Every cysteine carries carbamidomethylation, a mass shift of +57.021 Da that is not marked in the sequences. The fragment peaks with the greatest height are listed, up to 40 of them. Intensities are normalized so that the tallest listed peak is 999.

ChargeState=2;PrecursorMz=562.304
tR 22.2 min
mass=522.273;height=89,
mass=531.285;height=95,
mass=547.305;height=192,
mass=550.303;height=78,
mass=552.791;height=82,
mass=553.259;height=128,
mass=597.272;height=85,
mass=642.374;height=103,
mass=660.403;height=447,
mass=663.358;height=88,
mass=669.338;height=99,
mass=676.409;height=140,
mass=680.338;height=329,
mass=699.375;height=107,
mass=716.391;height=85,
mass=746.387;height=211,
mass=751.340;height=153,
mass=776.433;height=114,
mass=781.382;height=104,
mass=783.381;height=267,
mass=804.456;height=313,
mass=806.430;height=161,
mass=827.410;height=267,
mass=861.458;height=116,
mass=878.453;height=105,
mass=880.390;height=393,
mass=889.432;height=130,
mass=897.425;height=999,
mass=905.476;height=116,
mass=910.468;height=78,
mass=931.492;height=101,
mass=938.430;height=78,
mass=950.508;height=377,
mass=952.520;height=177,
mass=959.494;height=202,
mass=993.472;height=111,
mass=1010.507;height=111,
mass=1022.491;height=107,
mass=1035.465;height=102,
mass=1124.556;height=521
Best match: IINNFNFNK (high, 99%)
Formula: C52H78N14O14; Matched intensity: 26%; Bonds covered: 5 of 8; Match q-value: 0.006; Protein's organism: Phytophthora nicotianae
Identified fragments:
mass=522.273;height=89 <y4>,
mass=531.285;height=95 <none>,
mass=547.305;height=192 <none>,
mass=550.303;height=78 <none>,
mass=552.791;height=82 <none>,
mass=553.259;height=128 <none>,
mass=597.272;height=85 <none>,
mass=642.374;height=103 <none>,
mass=660.403;height=447 <none>,
mass=663.358;height=88 <none>,
mass=669.338;height=99 <y5>,
mass=676.409;height=140 <none>,
mass=680.338;height=329 <none>,
mass=699.375;height=107 <none>,
mass=716.391;height=85 <none>,
mass=746.387;height=211 <none>,
mass=751.340;height=153 <none>,
mass=776.433;height=114 <none>,
mass=781.382;height=104 <none>,
mass=783.381;height=267 <y6>,
mass=804.456;height=313 <none>,
mass=806.430;height=161 <none>,
mass=827.410;height=267 <none>,
mass=861.458;height=116 <none>,
mass=878.453;height=105 <none>,
mass=880.390;height=393 <y7-NH3>,
mass=889.432;height=130 <none>,
mass=897.425;height=999 <y7>,
mass=905.476;height=116 <none>,
mass=910.468;height=78 <none>,
mass=931.492;height=101 <none>,
mass=938.430;height=78 <none>,
mass=950.508;height=377 <none>,
mass=952.520;height=177 <none>,
mass=959.494;height=202 <none>,
mass=993.472;height=111 <none>,
mass=1010.507;height=111 <y8>,
mass=1022.491;height=107 <none>,
mass=1035.465;height=102 <none>,
mass=1124.556;height=521 <none>

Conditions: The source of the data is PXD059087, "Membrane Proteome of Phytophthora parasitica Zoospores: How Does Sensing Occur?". Origin (species): Phytophthora nicotianae. Sample conditions: material: zoospore flagella membrane fraction; time: zoospore stage; medium: V8 liquid medium, then 2% water agar for 7 days, zoospores released in water; extract: membrane-enriched (Mem-PER), SDS-PAGE gel band in-gel tryptic digest. Digest: trypsin. Note that the instrument was timsTOF Pro.